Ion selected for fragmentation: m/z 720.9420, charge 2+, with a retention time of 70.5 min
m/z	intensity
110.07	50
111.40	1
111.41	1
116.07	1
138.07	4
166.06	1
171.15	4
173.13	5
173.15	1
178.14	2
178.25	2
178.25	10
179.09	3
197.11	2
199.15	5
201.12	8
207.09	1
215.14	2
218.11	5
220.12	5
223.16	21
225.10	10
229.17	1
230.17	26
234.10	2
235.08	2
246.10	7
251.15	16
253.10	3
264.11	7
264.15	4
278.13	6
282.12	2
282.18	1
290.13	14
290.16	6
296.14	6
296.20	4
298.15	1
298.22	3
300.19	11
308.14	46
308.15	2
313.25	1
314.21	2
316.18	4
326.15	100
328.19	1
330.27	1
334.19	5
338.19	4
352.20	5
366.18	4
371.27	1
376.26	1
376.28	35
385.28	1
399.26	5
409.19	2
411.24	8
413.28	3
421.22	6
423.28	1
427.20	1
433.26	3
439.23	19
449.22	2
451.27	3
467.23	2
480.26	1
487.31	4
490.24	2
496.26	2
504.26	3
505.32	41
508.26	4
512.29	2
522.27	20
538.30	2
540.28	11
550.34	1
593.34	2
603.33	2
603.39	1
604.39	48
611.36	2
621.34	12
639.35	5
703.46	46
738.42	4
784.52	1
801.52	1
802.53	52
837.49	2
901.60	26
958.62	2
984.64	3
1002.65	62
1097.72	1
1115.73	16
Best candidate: TSHITVVVVEK(tmt)
Estimated probability: 0.99
Chemical formula: C62[13C]4H114N15[15N]O19; Calculated monoisotopic mass: 1439.8551 Da; Precursor mass error: +10.0 ppm; Backbone bonds with an ion: 8 of 10; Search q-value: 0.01; Protein: Large ribosomal subunit protein uL22 (rplV, B8G1X1); Residues: 101-111; Measured neutral mass: 1439.869 Da
Fragment ions: 110.07 (imm(H)), 171.15 (internal VV-CO), 173.13 (internal TV-CO), 197.11 (internal SH-CO), 199.15 (internal VV), 201.12 (internal TV), 207.09 (internal SH-H2O), 215.14 (internal IT), 223.16 (internal HI-CO), 225.10 (internal SH), 230.17 (cleaved tag), 251.15 (internal HI), 282.18 (internal TVV-H2O), 296.20 (internal ITV-H2O), 298.15 (a(3)), 298.22 (internal VVV), 300.19 (internal TVV), 308.14 (b(3)-H2O), 314.21 (internal ITV), 326.15 (b(3)), 328.19 (internal VVE), 334.19 (internal HIT-H2O), 338.19 (internal SHI), 352.20 (internal HIT), 376.28 (y(1)), 399.26 (internal TVVV), 411.24 (a(4)), 413.28 (internal ITVV), 421.22 (b(4)-H2O), 439.23 (b(4)), 451.27 (internal HITV), 487.31 (y(2)-H2O), 505.32 (y(2)), 512.29 (a(5)), 522.27 (b(5)-H2O), 540.28 (b(5)), 604.39 (y(3)), 611.36 (a(6)), 621.34 (b(6)-H2O), 639.35 (b(6)), 703.46 (y(4)), 738.42 (b(7)), 784.52 (y(5)-H2O), 802.53 (y(5)), 837.49 (b(8)), 901.60 (y(6)), 984.64 (y(7)-H2O), 1002.65 (y(7)), 1097.72 (y(8)-H2O), 1115.73 (y(8))

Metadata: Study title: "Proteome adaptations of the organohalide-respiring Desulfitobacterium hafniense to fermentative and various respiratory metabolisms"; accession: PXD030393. Sampled organism(s): Desulfitobacterium hafniense DCB-2. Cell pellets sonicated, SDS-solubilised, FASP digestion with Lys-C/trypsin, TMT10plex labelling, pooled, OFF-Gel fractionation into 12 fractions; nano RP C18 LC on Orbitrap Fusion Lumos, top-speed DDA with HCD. The sample: strain: DCB-2; material: cells; extract: OFF-Gel peptide fraction; fraction: 08. The digesting enzyme was trypsin. Spectra were recorded on Orbitrap Fusion Lumos using HCD fragmentation.